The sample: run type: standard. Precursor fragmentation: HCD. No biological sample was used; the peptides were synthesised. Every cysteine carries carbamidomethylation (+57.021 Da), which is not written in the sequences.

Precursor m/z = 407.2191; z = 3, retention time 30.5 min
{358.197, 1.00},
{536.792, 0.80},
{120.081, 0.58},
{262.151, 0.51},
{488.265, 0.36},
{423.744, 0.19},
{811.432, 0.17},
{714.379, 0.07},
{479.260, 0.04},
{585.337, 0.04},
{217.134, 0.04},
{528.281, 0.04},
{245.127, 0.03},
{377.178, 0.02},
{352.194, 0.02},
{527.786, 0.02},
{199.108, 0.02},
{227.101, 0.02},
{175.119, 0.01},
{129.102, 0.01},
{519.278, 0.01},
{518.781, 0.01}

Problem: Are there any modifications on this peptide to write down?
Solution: None to report.

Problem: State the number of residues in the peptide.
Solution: The peptide is 10 residues long.

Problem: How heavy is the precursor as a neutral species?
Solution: 1218.635 Da, from (m/z − 1.00728) × 3.

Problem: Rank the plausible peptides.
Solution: FPESRLLDSR (prob. 99%)

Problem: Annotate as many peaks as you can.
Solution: 120.081 (imm. F); 175.119 (y1+); 199.108 (int PE-CO); 217.134 (a2+); 227.101 (int PE); 245.127 (b2+); 262.151 (y2+); 358.197 (y9+++); 377.178 (y3+); 423.744 (y7++); 479.260 (y8-H2O++); 488.265 (y8++); 527.786 (y9-H2O++); 528.281 (y9-NH3++); 536.792 (y9++); 585.337 (y5-H2O+)